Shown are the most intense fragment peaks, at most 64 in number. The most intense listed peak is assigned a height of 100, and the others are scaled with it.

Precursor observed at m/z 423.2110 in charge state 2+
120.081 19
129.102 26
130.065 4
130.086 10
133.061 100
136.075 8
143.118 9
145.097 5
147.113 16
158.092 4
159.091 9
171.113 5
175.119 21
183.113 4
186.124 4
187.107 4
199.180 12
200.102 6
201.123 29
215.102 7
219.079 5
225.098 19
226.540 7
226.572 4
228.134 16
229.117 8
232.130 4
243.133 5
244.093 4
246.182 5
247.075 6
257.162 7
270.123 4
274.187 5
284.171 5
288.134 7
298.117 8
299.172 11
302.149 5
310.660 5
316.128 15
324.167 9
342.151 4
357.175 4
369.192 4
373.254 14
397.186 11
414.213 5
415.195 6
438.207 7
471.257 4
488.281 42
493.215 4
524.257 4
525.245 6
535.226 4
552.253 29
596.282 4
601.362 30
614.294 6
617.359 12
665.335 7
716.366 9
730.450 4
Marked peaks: [(133.061, "y1+ +N"), (232.130, "y2+ +V"), (716.366, "y6+"), (316.128, "b2+ +EW"), (415.195, "b3+ +V"), (614.294, "b5+ +QA"), (215.102, "y2-NH3+"), (298.117, "b2-H2O+"), (397.186, "b3-H2O+"), (525.245, "b4-H2O+"), (596.282, "b5-H2O+"), (288.134, "a2+"), (414.213, "p-H2O++"), (299.172, "internal VQA"), (159.091, "imm W")]
Leading candidate: EWVQAVN (prob. 95%)
Modifications: none | Formula: C38H56N10O12 | Mass error: -0.6 ppm | Backbone bonds with an ion: 5 of 6 | Order taken from the database: Q4-A5
Probable co-eluting peptide: SHVNNLLDVVR/3 at m/z 422.57, with y1+ 175.119, b2+ 225.098, y2+ 274.187, b3+ 324.167, y3+ 373.254, b4+ 438.207, y4+ 488.281, b5+ 552.253, y5+ 601.362, b6+ 665.335

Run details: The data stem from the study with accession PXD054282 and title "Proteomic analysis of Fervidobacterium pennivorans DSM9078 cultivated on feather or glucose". Species of origin: Fervidobacterium pennivorans DSM 9078. Recorded for this sample: strain: DSM 9078; genome: CP003260. Enzyme: trypsin. MS/MS acquired on Orbitrap Exploris 480.